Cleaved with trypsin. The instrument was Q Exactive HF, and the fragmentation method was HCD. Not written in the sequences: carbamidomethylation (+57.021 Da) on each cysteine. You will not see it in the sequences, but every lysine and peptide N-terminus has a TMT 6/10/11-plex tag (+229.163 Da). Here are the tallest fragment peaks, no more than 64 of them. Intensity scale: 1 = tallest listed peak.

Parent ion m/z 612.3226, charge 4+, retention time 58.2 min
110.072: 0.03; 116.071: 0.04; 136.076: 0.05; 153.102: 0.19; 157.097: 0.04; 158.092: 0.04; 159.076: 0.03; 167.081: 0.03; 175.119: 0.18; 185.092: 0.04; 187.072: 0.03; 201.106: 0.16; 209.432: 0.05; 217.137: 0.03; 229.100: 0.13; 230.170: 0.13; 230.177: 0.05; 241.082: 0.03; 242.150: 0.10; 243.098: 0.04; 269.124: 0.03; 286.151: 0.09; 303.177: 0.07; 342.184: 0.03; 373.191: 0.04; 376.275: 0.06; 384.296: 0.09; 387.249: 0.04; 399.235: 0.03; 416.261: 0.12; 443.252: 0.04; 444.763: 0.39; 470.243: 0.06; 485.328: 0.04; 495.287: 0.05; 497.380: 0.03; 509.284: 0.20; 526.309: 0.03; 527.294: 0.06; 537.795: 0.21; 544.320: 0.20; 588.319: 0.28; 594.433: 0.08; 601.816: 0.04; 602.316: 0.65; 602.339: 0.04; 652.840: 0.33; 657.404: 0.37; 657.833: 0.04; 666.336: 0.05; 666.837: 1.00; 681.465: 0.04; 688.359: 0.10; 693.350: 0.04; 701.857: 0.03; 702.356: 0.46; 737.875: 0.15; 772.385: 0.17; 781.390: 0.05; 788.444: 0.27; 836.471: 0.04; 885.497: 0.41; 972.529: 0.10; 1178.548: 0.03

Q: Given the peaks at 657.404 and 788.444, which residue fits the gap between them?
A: Delta = 131.040; match: methionine (M) (residue mass 131.040).

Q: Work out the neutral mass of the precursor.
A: The value is 2445.261 Da, the product of (m/z − 1.00728) and 4.

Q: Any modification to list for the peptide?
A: No, there is none to report.

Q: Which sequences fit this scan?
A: GKEDEGEEAASPMLQIQR [99%]

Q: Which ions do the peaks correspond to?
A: 157.10 [int(SP-CO)] | 158.09 [y1-NH3] | 159.08 [int(AS)] | 167.08 [int(SP-H2O)] | 175.12 [y1] | 185.09 [int(SP)] | 187.07 [int(EG)] | 201.11 [int(PM-CO)] | 229.10 [int(PM)] | 230.17 [cleaved tag] | 242.15 [int(LQ)] | 286.15 [y2-NH3] | 303.18 [y2] | 342.18 [int(PML)] | 373.19 [int(MLQ)] | 387.25 [b3 2+] | 399.24 [y3-NH3] | 416.26 [y3] | 443.25 [y7 2+] | 444.76 [b4 2+] | 470.24 [int(PMLQ)] | 509.28 [b5 2+] | 526.31 [y4-H2O] | 527.29 [y4-NH3] | 537.80 [b6 2+] | 544.32 [y4] | 602.32 [b7 2+] | 657.40 [y5] | 657.83 [b8-H2O 2+] | 666.84 [b8 2+] | 693.35 [b9-H2O 2+] | 702.36 [b9 2+] | 737.88 [b10 2+] | 772.39 [b11-H2O 2+] | 781.39 [b11 2+] | 788.44 [y6] | 885.50 [y7] | 972.53 [y8]

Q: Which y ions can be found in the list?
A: y1, y2, y3, y4, y5, y6, y7 and y8.